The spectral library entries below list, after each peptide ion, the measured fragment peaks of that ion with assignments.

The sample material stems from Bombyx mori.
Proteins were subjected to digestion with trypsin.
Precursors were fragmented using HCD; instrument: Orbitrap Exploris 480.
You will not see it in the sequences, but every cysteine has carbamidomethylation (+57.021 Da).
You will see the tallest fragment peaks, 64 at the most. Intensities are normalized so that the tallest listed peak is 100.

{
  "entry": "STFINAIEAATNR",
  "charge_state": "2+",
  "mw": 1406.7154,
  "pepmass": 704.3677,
  "masses": [147.113,158.093,159.092,169.134,171.077,173.129,175.091,175.120,183.150,186.089,189.088,197.129,201.124,211.145,215.140,223.109,228.135,231.115,233.165,243.135,245.132,249.125,251.102,261.161,273.072,273.125,299.173,301.117,318.146,336.156,358.161,432.248,483.259,532.287,633.328,634.333,647.375,660.389,661.326,687.372,696.359,736.414,748.365,749.366,761.438,773.434,774.419,807.454,817.451,845.451,847.434,848.440,858.460,874.482,875.480,899.466,942.476,959.495,974.507,1022.545,1057.553,1072.578,1095.580,1137.580],
  "heights": [25,12,16,16,14,21,13,100,19,15,12,22,20,15,19,35,11,20,27,20,21,26,14,11,31,18,11,10,62,19,11,17,22,24,21,26,18,37,51,16,11,11,16,21,11,39,58,15,10,33,19,21,10,19,26,15,12,94,16,21,42,26,21,14],
  "assignment": ["","y1-NH3","","","b2-H2O","","","y1","","","b2","","","","","","","","","","","","","","","","internal INA","","b3-H2O","b3","","","","y5","","","","","y6","","","","","","","","y7","","","y8","","","","","","","","y9","","","","y10","",""]
}
Confidence: 99%

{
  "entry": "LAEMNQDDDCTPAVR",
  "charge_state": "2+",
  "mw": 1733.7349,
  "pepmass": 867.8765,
  "masses": [157.134,175.119,185.129,185.165,199.108,201.088,213.160,227.103,253.167,270.193,272.177,274.187,314.172,333.190,356.146,357.139,360.143,383.278,388.231,413.168,442.277,486.184,543.327,556.283,581.256,584.791,613.343,641.413,649.315,667.429,703.362,727.387,739.412,744.351,753.356,753.844,762.360,762.851,797.335,806.370,818.385,818.904,823.443,824.473,840.460,849.393,850.416,856.431,911.381,933.413,943.464,1014.502,1048.440,1111.552,1159.469,1168.574,1176.498,1273.506,1279.600,1290.543,1297.616,1421.583,1426.660,1523.713],
  "heights": [5,9,9,9,10,2,3,18,3,3,2,3,8,2,13,3,2,3,2,7,12,3,3,5,2,3,15,3,2,2,5,9,100,2,9,3,56,4,2,10,5,2,2,3,77,4,4,8,3,7,12,4,12,21,3,25,6,2,2,9,17,4,5,16],
  "assignment": ["a2","y1","b2","","","","","","","","","y2","b3","","","","","","","","y4","","y5","","","","","","","","y6","","","","","","","","","","y7","","","","","","","","","y8","","","y9","","y10-NH3","","y10","y11-NH3","","y11","","y12","",""]
}
Confidence: 99%

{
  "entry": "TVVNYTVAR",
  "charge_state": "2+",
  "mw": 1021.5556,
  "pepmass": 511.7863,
  "masses": [110.071,112.087,120.081,128.107,129.102,130.087,136.076,141.102,147.113,155.118,157.134,158.092,169.097,171.150,173.129,175.119,183.113,186.124,187.145,199.109,199.145,201.124,205.098,214.119,215.140,226.119,228.135,229.130,231.114,232.141,246.157,272.172,276.134,288.205,310.180,311.177,328.151,345.225,446.275,460.219,461.210,502.335,534.242,561.268,562.271,572.274,609.337,631.337,632.299,633.305,706.354,723.381,732.370,734.348,745.375,746.405,804.453,805.426,809.410,817.433,822.449,833.417,874.449,921.516],
  "heights": [17,3,18,8,29,9,22,4,14,2,4,4,3,2,100,22,3,3,6,4,2,39,9,6,2,3,2,3,4,3,5,2,6,3,3,2,2,5,11,3,3,2,3,5,6,2,18,2,7,8,5,41,2,3,2,4,2,4,2,3,64,3,4,2],
  "assignment": ["","imm. R-NH3","","","","","imm. Y","","","","","y1-NH3","","internal VV-CO","a2","y1","b2-H2O","internal VN-CO","","","internal VV","b2","","internal VN","","","","y2-NH3","","","y2","","","","","","","y3","y4","","","","","","","","y5","","","","y6-NH3","y6","","","","","","y7-NH3","","","y7","","","y8"]
}
Confidence: 99%

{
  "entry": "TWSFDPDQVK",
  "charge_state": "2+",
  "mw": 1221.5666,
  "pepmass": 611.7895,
  "masses": [128.107,129.066,129.102,130.066,130.086,132.081,136.076,143.118,147.113,159.092,171.114,175.119,187.088,189.124,199.181,207.114,227.176,243.113,245.165,249.160,260.140,272.177,273.161,273.200,276.171,277.155,283.144,284.198,288.135,289.155,291.171,294.182,301.155,307.144,318.182,319.166,333.194,336.193,341.147,357.213,412.226,431.266,440.216,448.225,456.175,457.247,481.247,511.256,549.307,567.261,586.321,594.330,673.350,674.349,701.347,703.345,767.347,789.340,818.371,848.416,882.363,931.458,935.452,995.454],
  "heights": [15,16,17,7,9,12,17,5,22,6,6,2,10,15,19,3,11,3,22,19,35,3,100,3,5,22,5,4,13,4,41,48,86,3,23,32,3,33,11,3,2,3,4,3,3,14,12,6,4,2,32,74,3,5,4,3,4,2,5,4,6,7,17,6],
  "assignment": ["","","y1-H2O","","y1-NH3","","","","y1","imm. W","","","","","","","","","","","a2","","","","","","","","b2","","","","","","","","","","","y3-NH3","","","","","","","","","","","y5","","","","y6","","","","","y7","","","y8",""]
}
Confidence: 99%

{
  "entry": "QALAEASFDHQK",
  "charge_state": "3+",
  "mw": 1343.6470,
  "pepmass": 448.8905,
  "masses": [141.103,147.113,154.098,155.082,157.134,172.109,173.093,173.129,175.120,182.093,183.077,185.129,197.129,200.104,201.088,201.124,207.114,225.125,231.113,240.135,244.166,249.161,251.099,253.094,257.162,258.146,266.125,268.166,272.125,275.174,295.177,296.160,310.188,315.199,336.193,337.667,366.215,367.203,379.182,381.191,388.257,400.161,412.232,416.702,417.194,472.219,481.225,487.197,495.258,510.232,516.741,527.259,566.296,615.251,619.370,629.384,635.320,674.326,686.292,744.341,761.361,832.398,961.442,1032.478],
  "heights": [21,100,27,88,61,34,92,74,38,51,32,47,22,23,85,36,34,15,37,16,35,31,14,33,32,47,24,15,16,78,36,40,23,14,32,24,57,18,20,33,23,30,62,26,14,44,13,15,69,13,20,60,28,17,25,20,14,59,15,16,96,83,23,20],
  "assignment": ["","y1","","","internal AL-CO","a2","internal AE-CO","","","b2-H2O","b2-NH3","internal AL","","b2","internal AE","","","","","","","","","internal DH","y2-H2O","y2-NH3","internal HQ","","internal AEA","y2","b3-H2O","b3-NH3","","","","y5(2+)","b4-H2O","b4-NH3","","","","internal FDH","y3","y7(2+)","","y8-H2O(2+)","y8(2+)","internal SFDH","b5-H2O","y4-NH3","y9(2+)","y4","b6-H2O","","","","","y5","","y6-NH3","y6","y7","y8","y9"]
}
Confidence: 99%